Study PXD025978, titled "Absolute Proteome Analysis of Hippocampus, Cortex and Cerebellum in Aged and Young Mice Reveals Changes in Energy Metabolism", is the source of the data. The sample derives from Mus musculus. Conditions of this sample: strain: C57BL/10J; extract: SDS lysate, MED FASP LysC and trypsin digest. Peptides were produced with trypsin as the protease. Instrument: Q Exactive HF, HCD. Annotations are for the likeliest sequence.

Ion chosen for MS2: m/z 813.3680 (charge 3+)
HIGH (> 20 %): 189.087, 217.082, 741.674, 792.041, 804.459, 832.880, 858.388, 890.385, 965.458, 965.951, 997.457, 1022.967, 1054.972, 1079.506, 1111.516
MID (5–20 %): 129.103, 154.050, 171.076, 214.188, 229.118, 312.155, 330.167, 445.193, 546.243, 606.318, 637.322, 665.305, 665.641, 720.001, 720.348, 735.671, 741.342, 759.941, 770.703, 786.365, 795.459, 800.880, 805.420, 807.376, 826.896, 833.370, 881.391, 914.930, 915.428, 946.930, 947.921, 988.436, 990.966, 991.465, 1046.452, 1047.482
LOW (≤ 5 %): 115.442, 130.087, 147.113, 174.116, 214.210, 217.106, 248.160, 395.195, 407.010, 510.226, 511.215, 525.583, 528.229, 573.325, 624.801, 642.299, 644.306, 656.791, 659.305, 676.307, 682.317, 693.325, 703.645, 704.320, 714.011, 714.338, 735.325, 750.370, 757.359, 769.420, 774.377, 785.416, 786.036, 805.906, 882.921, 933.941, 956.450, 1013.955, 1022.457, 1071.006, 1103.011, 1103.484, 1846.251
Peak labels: y1-18 = 129.103; y1-17 = 130.087; y1 = 147.113; a2 = 189.087; b2 = 217.082; internal-LD = 229.118; y2 = 248.160; b3-18 = 312.155; b3 = 330.167; y3 = 395.195; b4 = 445.193; b5-18 = 528.229; b5 = 546.243; y5-64 = 573.325; y10-64(2+) = 624.801; y5 = 637.322; y10(2+) = 656.791; y17(3+) = 703.645; y6-17 = 735.325; y18(3+) = 741.342; y18(3+)+i = 741.674; precursor-18(3+) = 807.376; y13(2+) = 832.880; y14-64(2+) = 858.388; y7 = 881.391; y14(2+) = 890.385; y15-64(2+) = 914.930; y15-64(2+)+i = 915.428; y15(2+) = 946.930; y16-64(2+) = 965.458; y16-64(2+)+i = 965.951; y16-18(2+) = 988.436; y16(2+) = 997.457; b17(2+) = 1022.457; y17-64(2+) = 1022.967; y17-17(2+) = 1046.452; y17(2+) = 1054.972; y18-64(2+) = 1079.506; y18-17(2+) = 1103.011; y18(2+) = 1111.516
Possible peptides: {"SELDTIDSQHRM[+15.9949]QEDIEM[+15.9949]TK": "99%"}
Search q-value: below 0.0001; Precursor neutral mass: 2437.082 Da; Order not fixed by the main ion series: S1-E2, S8-H10, R11-Q13, E14-D15, I16-E17